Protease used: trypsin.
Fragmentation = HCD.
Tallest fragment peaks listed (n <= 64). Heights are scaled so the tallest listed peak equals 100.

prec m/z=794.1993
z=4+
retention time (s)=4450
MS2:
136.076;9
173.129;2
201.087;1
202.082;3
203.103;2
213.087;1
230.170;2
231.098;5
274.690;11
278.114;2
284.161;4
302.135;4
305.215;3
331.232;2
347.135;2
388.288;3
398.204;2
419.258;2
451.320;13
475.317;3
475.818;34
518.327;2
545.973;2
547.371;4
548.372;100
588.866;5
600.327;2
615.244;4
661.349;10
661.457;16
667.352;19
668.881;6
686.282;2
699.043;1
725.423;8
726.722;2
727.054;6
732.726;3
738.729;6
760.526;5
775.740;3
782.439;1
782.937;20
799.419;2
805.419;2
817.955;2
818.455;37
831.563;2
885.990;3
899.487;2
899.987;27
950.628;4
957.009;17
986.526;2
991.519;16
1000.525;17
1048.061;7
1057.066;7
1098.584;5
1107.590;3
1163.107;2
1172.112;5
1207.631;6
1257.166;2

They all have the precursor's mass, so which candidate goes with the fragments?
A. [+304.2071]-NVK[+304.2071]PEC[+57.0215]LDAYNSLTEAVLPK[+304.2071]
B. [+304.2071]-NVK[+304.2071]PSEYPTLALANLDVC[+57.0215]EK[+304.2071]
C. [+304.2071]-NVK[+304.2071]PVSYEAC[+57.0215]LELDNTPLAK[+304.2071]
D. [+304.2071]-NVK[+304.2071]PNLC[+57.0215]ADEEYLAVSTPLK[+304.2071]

A, sequence [+304.2071]-NVK[+304.2071]PEC[+57.0215]LDAYNSLTEAVLPK[+304.2071]. Matched b and y ions: 24 for A, 5 for B, 5 for C and 9 for D.

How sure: very high
Peaks accounted for: y1 (451.320), y2 (548.372), y2++ (274.690), y3 (661.457), y3++ (331.232), y4 (760.526), y5 (831.563), b1 (419.258), b2 (518.327), b3 (950.628), b3++ (475.818), b5++ (588.866), b6++ (668.881), b7++ (725.423), b8++ (782.937), b9++ (818.455), b10++ (899.987), b11++ (957.009), b12++ (1000.525), b13++ (1057.066), b14++ (1107.590), b15++ (1172.112), b16++ (1207.631), b17++ (1257.166), b12-H2O++ (991.519), b13-H2O++ (1048.061), b14-H2O++ (1098.584), b15-H2O++ (1163.107), internal EA (201.087), internal NS (202.082), internal TE-CO (203.103), internal TE-H2O (213.087), internal TE (231.098), internal YN (278.114), internal TEA (302.135), internal PEC[+57.0215]LD (615.244), internal PEC[+57.0215]LDA (686.282), imm Y (136.076), tag ion (305.215)